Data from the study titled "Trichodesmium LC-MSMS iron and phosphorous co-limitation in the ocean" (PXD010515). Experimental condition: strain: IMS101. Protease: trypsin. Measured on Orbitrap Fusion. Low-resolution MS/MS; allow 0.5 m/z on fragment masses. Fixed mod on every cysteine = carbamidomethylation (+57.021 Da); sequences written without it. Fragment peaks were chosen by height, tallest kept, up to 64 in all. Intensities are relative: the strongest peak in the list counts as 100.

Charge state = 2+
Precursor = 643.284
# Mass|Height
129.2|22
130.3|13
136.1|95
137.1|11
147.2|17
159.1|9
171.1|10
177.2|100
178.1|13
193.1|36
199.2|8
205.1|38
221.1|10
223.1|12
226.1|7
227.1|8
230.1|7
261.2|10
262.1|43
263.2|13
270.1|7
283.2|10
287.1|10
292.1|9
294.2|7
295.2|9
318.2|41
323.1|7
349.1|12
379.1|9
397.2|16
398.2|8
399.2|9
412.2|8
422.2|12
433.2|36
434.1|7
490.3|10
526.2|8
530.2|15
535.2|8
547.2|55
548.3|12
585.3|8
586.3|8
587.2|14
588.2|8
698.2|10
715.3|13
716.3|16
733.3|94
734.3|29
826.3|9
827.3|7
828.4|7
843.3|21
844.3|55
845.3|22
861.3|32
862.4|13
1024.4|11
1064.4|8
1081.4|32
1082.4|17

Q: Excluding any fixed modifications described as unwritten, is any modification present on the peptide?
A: Negative.

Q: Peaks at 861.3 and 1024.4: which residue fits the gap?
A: The difference is 163.1, which corresponds to tyrosine (Y), residue mass 163.1.

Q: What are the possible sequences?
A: GFGYQWNDGNK - very strong, 99%

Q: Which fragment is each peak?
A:
y(1)-H2O	129.2
immonium Y	136.1
y(1)	147.2
immonium W	159.1
a(2)	177.2
b(2)	205.1
y(2)	261.2
b(3)	262.1
y(3)	318.2
a(4)	397.2
y(4)	433.2
y(4) isotope	434.1
y(5)-NH3	530.2
b(5)-H2O	535.2
y(5)	547.2
y(5) isotope	548.3
y(6)-H2O	715.3
y(6)-NH3	716.3
y(6)	733.3
y(6) isotope	734.3
y(7)-H2O	843.3
y(7)-NH3	844.3
y(7)-NH3 isotope	845.3
y(7)	861.3
y(7) isotope	862.4
y(8)	1024.4
y(9)-NH3	1064.4
y(9)	1081.4
y(9) isotope	1082.4

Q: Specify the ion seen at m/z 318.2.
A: m/z 318.2: y(3), the last 3 residues (GNK), charge 1+.

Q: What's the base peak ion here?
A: The peak at m/z 177.2 is the ion a(2), which here means the first 2 residues (GF), charge 1+, minus CO.

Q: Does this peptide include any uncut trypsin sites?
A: There are none.